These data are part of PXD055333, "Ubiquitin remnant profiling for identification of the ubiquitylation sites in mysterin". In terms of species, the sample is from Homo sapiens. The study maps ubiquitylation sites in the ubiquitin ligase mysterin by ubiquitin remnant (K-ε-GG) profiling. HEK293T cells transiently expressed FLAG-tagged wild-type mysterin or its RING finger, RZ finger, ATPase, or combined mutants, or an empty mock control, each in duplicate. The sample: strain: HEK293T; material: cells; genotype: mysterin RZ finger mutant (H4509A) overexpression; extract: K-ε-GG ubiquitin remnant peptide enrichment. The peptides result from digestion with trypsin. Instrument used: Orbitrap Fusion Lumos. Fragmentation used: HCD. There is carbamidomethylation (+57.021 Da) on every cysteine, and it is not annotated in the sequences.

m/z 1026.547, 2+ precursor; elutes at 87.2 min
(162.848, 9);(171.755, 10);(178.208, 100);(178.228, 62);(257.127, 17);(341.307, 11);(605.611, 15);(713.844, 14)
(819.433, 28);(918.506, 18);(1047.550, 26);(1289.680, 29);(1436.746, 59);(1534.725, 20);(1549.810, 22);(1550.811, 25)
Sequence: GQAFVIFK[GG]EVSSATNALR, probability 0.90
Elemental formula: C91H146N26O28; Matched intensity: 48%; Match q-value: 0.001; Organism: Homo sapiens; Precursor neutral mass: 2051.079 Da
Assigned peaks: 257.127 (b3) | 819.433 (y8) | 918.506 (y9) | 1047.550 (y10) | 1289.680 (y11) | 1436.746 (y12) | 1549.810 (y13) | 1550.811 (y13 isotope)